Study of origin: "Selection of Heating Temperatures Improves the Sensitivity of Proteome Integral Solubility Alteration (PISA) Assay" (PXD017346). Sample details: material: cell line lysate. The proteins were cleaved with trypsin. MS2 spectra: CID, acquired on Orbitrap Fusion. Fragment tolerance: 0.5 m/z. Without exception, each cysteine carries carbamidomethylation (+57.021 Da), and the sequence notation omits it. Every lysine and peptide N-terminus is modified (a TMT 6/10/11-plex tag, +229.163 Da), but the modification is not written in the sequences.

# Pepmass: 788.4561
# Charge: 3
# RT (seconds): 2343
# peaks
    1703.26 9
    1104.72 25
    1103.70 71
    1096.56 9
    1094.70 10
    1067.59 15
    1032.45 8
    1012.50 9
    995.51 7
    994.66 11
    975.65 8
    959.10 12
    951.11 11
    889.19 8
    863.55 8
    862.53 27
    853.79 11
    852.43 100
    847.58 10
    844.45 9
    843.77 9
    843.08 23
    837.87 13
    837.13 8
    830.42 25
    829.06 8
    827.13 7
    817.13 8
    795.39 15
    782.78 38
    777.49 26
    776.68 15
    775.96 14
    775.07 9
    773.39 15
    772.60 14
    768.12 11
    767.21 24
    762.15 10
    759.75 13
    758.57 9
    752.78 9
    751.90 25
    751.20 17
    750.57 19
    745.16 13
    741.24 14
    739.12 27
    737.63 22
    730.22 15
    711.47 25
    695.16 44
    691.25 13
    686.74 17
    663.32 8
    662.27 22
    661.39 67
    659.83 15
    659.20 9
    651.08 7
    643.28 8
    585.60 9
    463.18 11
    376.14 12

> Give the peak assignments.
y_1 +K 376.14, y_2 +S 463.18, y_4 +PT 661.39, y_6 +SN 862.53, y_7 +L 975.65, y_13++ 837.13, y_16++ +FNE 1032.45, b_4 691.25, b_5 +R 847.58, b_9++ 659.83, b_10++ +A 695.16, b_11++ +L 751.90, b_12++ +S 795.39, b_13++ +N 852.43, b_15++ +PT 951.11, b_16++ +S 994.66, y_6-H2O 844.45, b_5-NH3 830.42, b_13-H2O++ 843.08, parent-H2O+++ 782.78, y_4 M+1 662.27, y_6 M+1 863.55

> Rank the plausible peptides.
1) AFNERPIIFALSNPTSK - firm

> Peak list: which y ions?
y1, y2, y4, y6, y7, y13 and y16.

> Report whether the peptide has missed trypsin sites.
No site was missed.